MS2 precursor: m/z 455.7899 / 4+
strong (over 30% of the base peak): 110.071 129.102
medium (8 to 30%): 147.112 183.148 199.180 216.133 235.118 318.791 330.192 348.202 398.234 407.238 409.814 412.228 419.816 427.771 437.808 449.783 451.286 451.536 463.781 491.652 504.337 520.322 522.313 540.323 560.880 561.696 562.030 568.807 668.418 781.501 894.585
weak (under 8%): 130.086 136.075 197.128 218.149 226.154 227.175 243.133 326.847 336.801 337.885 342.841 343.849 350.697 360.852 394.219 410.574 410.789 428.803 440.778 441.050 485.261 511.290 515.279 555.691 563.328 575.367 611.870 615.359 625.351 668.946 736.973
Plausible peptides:
* HPLHSKIIIIKKGHAK, 99%
Modified residues: none | Formula: C85H146N26O18 | Monoisotopic mass: 1819.1308 Da | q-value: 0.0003 | Protein match: Insulin-like growth factor-binding protein 3 (IGFBP3, P17936) | Neutral mass: 1819.130 Da | Order not fixed by the main ion series: S5-K6, G13-H14
Annotated peaks: 110.071 = Imm-H, 129.102 = y1-H2O, 130.086 = y1-NH3, 147.112 = y1, 199.180 = internal-II-CO, 216.133 = internal-SK, 218.149 = y2, 227.175 = internal-II, 235.118 = b2, 243.133 = b4(2+), 330.192 = b3-H2O, 348.202 = b3, 350.697 = b6(2+), 394.219 = y4-H2O, 398.234 = b7-H2O(2+), 407.238 = b7(2+), 412.228 = y4, 451.286 = prec-H2O(4+), 451.536 = prec-NH3(4+), 463.781 = b8(2+), 485.261 = b4, 491.652 = y13(3+), 504.337 = y9(2+), 520.322 = b9(2+), 540.323 = y5, 560.880 = y10(2+), 561.696 = y15(3+), 562.030 = y15(3+) M+1, 563.328 = internal-PLHSK, 668.418 = y6, 736.973 = y13(2+), 781.501 = y7, 894.585 = y8

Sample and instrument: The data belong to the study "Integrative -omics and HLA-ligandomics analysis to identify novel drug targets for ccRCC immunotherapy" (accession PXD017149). The sample was obtained from Homo sapiens. The sample: material: tumor tissue; clinical group: clear cell renal cell carcinoma; extract: HLA class II peptides (Tü39 and L243 immunoprecipitation). No digest: the peptides were measured without adding a protease. Acquired on LTQ Orbitrap with HCD.